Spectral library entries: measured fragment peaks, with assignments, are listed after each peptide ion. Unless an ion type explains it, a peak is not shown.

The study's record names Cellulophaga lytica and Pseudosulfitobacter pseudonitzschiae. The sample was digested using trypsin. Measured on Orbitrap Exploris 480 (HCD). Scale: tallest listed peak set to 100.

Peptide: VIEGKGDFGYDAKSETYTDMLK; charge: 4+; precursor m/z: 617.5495
102.055 = 5 [imm(E)];
104.053 = 5 [imm(M)];
120.081 = 11 [imm(F)];
129.102 = 89 [y1-H2O];
130.087 = 8 [y1-NH3];
136.076 = 23 [imm(Y)];
147.113 = 18 [y1];
185.165 = 100 [a2];
186.123 = 10 [int GK];
200.139 = 7 [int AK];
213.160 = 23 [b2];
215.139 = 17 [int IE-CO];
243.134 = 6 [int IE];
260.196 = 11 [y2];
391.238 = 14 [y3];
506.265 = 5 [y4];
607.312 = 14 [y5];
608.304 = 12 [y10 2+];
643.819 = 26 [y11 2+];
690.319 = 8 [y18 3+];
701.330 = 13 [y12 2+];
709.330 = 16 [y19 3+];
752.343 = 35 [y20 3+];
770.374 = 13 [y6];
782.873 = 6 [y13 2+];
790.044 = 18 [y21 3+];
811.373 = 15 [y14 2+];
871.422 = 17 [y7];
884.918 = 13 [y15 2+];
942.415 = 5 [y16 2+];
970.935 = 26 [y17 2+];
1000.466 = 11 [y8];
1063.498 = 10 [y19 2+];
1069.494 = 6 [y9-H2O];
1087.499 = 49 [y9];
1215.589 = 7 [y10]
Confidence: 0.99

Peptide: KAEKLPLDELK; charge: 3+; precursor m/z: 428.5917
129.102 = 73 [y1-H2O];
130.086 = 14 [y1-NH3];
147.113 = 32 [y1];
242.188 = 7 [y2-H2O];
260.197 = 32 [y2];
277.171 = 20 [b5-NH3 2+];
325.697 = 7 [b6-NH3 2+];
326.170 = 10 [int PLD];
329.181 = 12 [b3];
357.705 = 68 [y6 2+];
358.159 = 6 [int LDE];
371.228 = 10 [y3-H2O];
389.239 = 8 [y3];
422.917 = 47 [precursor-NH3 3+];
440.252 = 11 [b4-NH3];
442.268 = 19 [int AEKL];
455.212 = 23 [int PLDE];
457.276 = 23 [b4];
478.295 = 7 [y8 2+];
504.267 = 36 [y4];
552.354 = 13 [b5-H2O];
568.297 = 9 [int PLDEL];
570.368 = 12 [b5];
578.336 = 20 [y10 2+];
617.349 = 35 [y5];
714.403 = 100 [y6];
827.484 = 10 [y7]
Confidence: 0.99

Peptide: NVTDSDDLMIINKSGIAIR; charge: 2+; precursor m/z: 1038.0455
175.119 = 24 [y1];
186.124 = 52 [a2];
214.119 = 32 [b2];
288.202 = 7 [y2];
315.166 = 10 [b3];
359.239 = 19 [y3];
430.193 = 9 [b4];
529.346 = 19 [y5];
616.378 = 43 [y6];
664.905 = 10 [y12 2+];
722.422 = 14 [y13 2+];
744.476 = 21 [y7];
747.280 = 21 [b7];
779.932 = 7 [y14 2+];
823.452 = 35 [y15 2+];
832.372 = 8 [a8];
842.360 = 6 [b8-H2O];
843.343 = 9 [b8-NH3];
858.517 = 76 [y8];
860.366 = 29 [b8];
922.975 = 9 [y17-NH3 2+];
931.490 = 92 [y17 2+];
971.603 = 100 [y9];
974.370 = 12 [b9-NH3];
981.017 = 8 [y18 2+];
991.400 = 22 [b9];
1029.536 = 76 [precursor-NH3 2+];
1084.686 = 74 [y10];
1087.462 = 8 [b10-NH3];
1104.491 = 13 [b10];
1215.726 = 70 [y11];
1328.813 = 25 [y12];
1443.839 = 19 [y13];
1558.868 = 14 [y14];
1645.902 = 12 [y15];
1760.917 = 9 [y16];
1861.953 = 17 [y17]
Confidence: 0.99

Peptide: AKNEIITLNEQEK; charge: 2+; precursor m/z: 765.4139
129.102 = 76 [y1-H2O];
130.087 = 4 [y1-NH3];
147.114 = 9 [y1];
200.139 = 36 [b2];
228.134 = 5 [int LN];
244.092 = 15 [int NE];
258.146 = 5 [y2-H2O];
276.158 = 8 [y2];
297.157 = 3 [b3-NH3];
314.185 = 11 [b3];
357.177 = 21 [int NEI];
387.191 = 4 [y3-NH3];
404.218 = 7 [y3];
415.234 = 4 [a4];
425.217 = 5 [b4-H2O];
426.203 = 5 [b4-NH3];
443.223 = 21 [b4];
528.313 = 13 [a5];
533.262 = 8 [y4];
538.299 = 5 [b5-H2O];
539.286 = 8 [b5-NH3];
556.311 = 21 [b5];
647.298 = 32 [y5];
652.358 = 5 [b6-NH3];
669.399 = 18 [b6];
729.897 = 17 [y12 2+];
756.394 = 15 [precursor-H2O 2+];
756.898 = 21 [precursor-NH3 2+];
760.380 = 23 [y6];
770.450 = 5 [b7];
861.432 = 80 [y7];
883.533 = 6 [b8];
974.515 = 100 [y8];
1087.602 = 47 [y9];
1216.646 = 27 [y10];
1330.688 = 52 [y11]
Confidence: 0.99